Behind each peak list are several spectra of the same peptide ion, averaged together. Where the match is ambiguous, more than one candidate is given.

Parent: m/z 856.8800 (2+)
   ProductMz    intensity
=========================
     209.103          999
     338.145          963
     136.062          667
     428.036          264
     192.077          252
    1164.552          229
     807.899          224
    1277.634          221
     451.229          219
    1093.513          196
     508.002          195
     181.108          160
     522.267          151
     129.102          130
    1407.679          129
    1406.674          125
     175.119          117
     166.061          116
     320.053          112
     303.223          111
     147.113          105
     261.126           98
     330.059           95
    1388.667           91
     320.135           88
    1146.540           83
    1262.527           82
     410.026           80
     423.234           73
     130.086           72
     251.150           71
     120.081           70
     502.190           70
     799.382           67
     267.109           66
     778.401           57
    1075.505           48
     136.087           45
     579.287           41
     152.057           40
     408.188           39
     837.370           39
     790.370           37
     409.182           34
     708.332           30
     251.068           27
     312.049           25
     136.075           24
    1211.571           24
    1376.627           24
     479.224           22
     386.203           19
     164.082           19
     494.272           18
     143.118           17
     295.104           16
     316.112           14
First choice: AHEIAGEEFNLS(ph)STK (possible, 50%); AHEIAGEEFNLSS(ph)TK (unlikely, 30%); AHEIAGEEFNLSST(ph)K (unlikely, 20%)
These differ only in where the modification sits.
Organism: Escherichia coli
Identified fragments, taking the likeliest candidate:
209.10 b2
338.15 b3
1164.55 y11-98
1277.63 y12-98
451.23 b4
1093.51 y10-98
181.11 a2
522.27 b5
129.10 y1-18
1407.68 y13-98 M+1
1406.67 y13-98
147.11 y1
320.14 b3-18
1262.53 y11
423.23 a4
130.09 y1-17
120.08 immonium F
502.19 y4
267.11 internal HE
778.40 y7-98
579.29 b6
837.37 b8
708.33 b7
1211.57 b11
494.27 a5
316.11 internal GEE

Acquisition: The sample material stems from Escherichia coli. The technique used to fragment the peptides was HCD.